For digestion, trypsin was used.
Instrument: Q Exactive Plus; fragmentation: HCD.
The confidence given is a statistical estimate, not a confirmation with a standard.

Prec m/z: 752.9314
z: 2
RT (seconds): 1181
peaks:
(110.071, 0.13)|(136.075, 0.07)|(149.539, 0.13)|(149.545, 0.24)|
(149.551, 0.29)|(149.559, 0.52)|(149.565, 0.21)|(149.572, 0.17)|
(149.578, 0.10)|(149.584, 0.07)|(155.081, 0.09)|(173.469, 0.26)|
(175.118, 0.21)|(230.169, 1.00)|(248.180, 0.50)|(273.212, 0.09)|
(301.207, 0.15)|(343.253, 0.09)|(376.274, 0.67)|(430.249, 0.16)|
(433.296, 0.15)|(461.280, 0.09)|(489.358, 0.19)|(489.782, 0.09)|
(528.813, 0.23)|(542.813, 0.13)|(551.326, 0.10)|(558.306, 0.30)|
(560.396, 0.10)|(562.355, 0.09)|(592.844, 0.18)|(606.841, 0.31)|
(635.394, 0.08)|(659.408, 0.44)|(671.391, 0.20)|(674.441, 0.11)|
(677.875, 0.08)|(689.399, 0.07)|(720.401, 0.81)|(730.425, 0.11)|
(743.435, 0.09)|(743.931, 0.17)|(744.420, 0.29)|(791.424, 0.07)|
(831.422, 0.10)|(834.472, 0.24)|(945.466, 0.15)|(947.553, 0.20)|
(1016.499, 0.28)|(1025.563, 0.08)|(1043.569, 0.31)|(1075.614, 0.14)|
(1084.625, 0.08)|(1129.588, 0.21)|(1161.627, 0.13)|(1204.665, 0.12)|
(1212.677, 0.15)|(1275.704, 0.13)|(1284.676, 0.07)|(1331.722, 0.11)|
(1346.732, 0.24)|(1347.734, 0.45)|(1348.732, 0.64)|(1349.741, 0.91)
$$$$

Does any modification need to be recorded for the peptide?
Yes, the following: a TMT 6/10/11-plex tag on the N-terminus, carbamidomethylation on C5 and a TMT 6/10/11-plex tag on K9.

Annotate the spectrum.
230.169: tag ion
376.274: y1
558.306: b3
744.420: p-NH3²⁺
1016.499: b7
834.472: y5
1129.588: b8
671.391: b4
947.553: y6
489.358: y2
743.931: p-H2O²⁺
430.249: b2
945.466: b6
301.207: b1
1075.614: y7
1204.665: y8
674.441: y4
831.422: b5
560.396: y3
273.212: a1

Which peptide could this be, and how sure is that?
(tmt)-AEQLC(cam)NALK(tmt), 99%

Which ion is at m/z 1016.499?
Ion b7 is the peak at m/z 1016.499: the first 7 residues (AEQLCNA), charge 1+.

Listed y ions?
y1, y2, y3, y4, y5, y6, y7 and y8.